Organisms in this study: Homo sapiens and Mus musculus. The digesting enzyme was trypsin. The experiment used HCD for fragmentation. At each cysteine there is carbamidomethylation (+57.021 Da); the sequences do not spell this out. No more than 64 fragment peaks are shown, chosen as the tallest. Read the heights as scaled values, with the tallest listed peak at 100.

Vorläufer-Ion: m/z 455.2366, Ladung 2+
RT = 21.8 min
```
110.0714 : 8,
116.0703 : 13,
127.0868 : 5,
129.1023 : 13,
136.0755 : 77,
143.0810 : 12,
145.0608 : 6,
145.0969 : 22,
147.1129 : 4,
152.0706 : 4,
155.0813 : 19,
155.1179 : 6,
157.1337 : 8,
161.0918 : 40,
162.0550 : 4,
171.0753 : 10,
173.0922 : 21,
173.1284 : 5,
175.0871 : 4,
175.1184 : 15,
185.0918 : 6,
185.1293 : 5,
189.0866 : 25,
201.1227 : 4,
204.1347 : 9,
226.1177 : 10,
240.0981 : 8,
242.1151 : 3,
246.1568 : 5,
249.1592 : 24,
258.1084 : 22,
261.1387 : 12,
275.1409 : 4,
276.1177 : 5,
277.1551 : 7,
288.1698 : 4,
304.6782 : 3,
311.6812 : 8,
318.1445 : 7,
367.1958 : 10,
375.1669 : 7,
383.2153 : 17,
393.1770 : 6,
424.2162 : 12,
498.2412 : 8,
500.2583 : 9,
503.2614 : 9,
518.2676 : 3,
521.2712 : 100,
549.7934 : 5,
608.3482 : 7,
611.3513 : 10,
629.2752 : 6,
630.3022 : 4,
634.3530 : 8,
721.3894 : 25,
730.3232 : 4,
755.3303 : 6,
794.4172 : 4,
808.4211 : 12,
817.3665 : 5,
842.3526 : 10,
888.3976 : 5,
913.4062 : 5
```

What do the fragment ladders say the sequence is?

Precursor: m/z 455.2366; charge: 2+; neutral mass: 908.459 Da.

y series, C-terminal end first, starting from the mass of water plus a proton (19.018):
y1 147.1129: +128.0951 = K
y2 204.1347: +57.0218 = G
y3 367.1958: +163.0611 = Y
y4 424.2162: +57.0204 = G
y5 521.2712: +97.0550 = P
y6 634.3530: +113.0818 = L/I
y7 721.3894: +87.0364 = S
y8 808.4211: +87.0317 = S
MH+ - last y ion: 101.04 = T

Reading from the N-terminal end, the b series starts at a proton (1.007):
b2 189.0866: +188.0793 = a gap, perhaps G + M, or S + T
b3 276.1177: +87.0311 = S

Answer: the peptide is TSSLPGYGK, with calculated mass 908.460 Da. These steps cannot tell L from I.

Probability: 99%
What each peak is:
| m/z | ion |
|---|---|
| 127.0868 | internal-PG-CO |
| 129.1023 | y1-H2O |
| 136.0755 | immonium Y |
| 147.1129 | y1 |
| 155.0813 | internal-PG |
| 161.0918 | a2 |
| 171.0753 | b2-H2O |
| 173.1284 | internal-SL-CO |
| 189.0866 | b2 |
| 201.1227 | internal-SL |
| 204.1347 | y2 |
| 258.1084 | b3-H2O |
| 261.1387 | y5^2+ |
| 276.1177 | b3 |
| 318.1445 | internal-PGY |
| 367.1958 | y3 |
| 375.1669 | internal-PGYG |
| 424.2162 | y4 |
| 521.2712 | y5 |
| 634.3530 | y6 |
| 721.3894 | y7 |
| 808.4211 | y8 |